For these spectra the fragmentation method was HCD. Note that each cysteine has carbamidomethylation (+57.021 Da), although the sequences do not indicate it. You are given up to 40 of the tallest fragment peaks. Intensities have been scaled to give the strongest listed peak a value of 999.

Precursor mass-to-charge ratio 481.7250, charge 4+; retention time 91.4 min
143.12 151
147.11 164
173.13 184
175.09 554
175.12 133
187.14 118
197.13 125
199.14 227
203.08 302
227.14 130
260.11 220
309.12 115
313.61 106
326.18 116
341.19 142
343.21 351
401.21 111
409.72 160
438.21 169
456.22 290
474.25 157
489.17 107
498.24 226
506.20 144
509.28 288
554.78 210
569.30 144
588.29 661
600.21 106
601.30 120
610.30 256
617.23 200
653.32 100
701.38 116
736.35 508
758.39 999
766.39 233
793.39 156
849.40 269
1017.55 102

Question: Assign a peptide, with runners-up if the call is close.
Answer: MADGNQAQLAMSHLN[+0.9840]GHK (prob. 99%)

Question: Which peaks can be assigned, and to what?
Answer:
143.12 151 ?
147.11 164 y1+
173.13 184 ?
175.09 554 a2+
175.12 133 ?
187.14 118 ?
197.13 125 ?
199.14 227 ?
203.08 302 b2+
227.14 130 ?
260.11 220 ?
309.12 115 ?
313.61 106 ?
326.18 116 ?
341.19 142 y3+
343.21 351 ?
401.21 111 ?
409.72 160 ?
438.21 169 y4-H2O+
456.22 290 y4+
474.25 157 ?
489.17 107 b5+
498.24 226 y9++
506.20 144 ?
509.28 288 ?
554.78 210 y10++
569.30 144 y5+
588.29 661 ?
600.21 106 b6-NH3+
601.30 120 ?
610.30 256 y11-NH3++
617.23 200 b6+
653.32 100 ?
701.38 116 ?
736.35 508 ?
758.39 999 ?
766.39 233 ?
793.39 156 y7+
849.40 269 ?
1017.55 102 ?

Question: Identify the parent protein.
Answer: Polypyrimidine tract-binding protein 1 (PTBP1, P26599), residues 407 to 424.

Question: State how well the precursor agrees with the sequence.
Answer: From the calculated m/z, 481.7255, an error of -0.9 ppm follows.

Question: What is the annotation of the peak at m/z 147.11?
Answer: The ion y1+ accounts for m/z 147.11: the last residue (K), charge 1+.